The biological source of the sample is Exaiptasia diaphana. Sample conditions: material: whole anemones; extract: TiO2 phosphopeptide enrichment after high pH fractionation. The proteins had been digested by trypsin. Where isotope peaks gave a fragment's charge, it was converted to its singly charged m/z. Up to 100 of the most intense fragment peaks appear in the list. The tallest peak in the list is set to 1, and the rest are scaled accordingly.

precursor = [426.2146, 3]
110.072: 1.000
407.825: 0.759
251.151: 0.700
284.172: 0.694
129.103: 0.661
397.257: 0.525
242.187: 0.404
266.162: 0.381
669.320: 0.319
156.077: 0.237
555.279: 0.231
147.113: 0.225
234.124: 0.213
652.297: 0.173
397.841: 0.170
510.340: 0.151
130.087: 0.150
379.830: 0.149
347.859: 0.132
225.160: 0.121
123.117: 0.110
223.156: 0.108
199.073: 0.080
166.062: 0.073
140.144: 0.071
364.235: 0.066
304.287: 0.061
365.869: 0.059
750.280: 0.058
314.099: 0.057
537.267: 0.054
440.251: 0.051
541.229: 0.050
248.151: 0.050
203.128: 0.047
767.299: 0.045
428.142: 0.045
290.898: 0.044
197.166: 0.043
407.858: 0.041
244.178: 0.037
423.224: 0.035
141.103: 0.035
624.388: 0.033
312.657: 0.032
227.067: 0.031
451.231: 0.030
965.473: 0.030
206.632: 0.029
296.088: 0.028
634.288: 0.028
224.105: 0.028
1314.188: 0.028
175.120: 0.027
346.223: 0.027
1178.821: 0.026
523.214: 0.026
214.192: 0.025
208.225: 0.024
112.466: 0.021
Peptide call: KIS(ph)EDNLLHK
Certainty: 0.99
Also possible: nothing close
Modified residues: phosphorylation on S3 | Molecular formula: C52H90N15O20P | Precursor mass error: -0.3 ppm | Backbone bonds with an ion: 6 of 9 | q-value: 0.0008 | From protein: PH domain-containing protein (A0A913XEJ0) | Organism: Exaiptasia diaphana | Observed mass: 1275.622 Da
Peak annotations: 110.072 [imm. H], 129.103 [y1-H2O], 130.087 [y1-NH3], 147.113 [y1], 214.192 [a2], 223.156 [int LH-CO], 225.160 [b2-NH3], 242.187 [b2], 251.151 [int LH], 266.162 [y2-H2O], 284.172 [y2], 364.235 [int LLH], 397.257 [y3], 440.251 [b4-H3PO4], 510.340 [y4], 555.279 [b5-H3PO4], 624.388 [y5], 669.320 [b6-H3PO4], 767.299 [b6]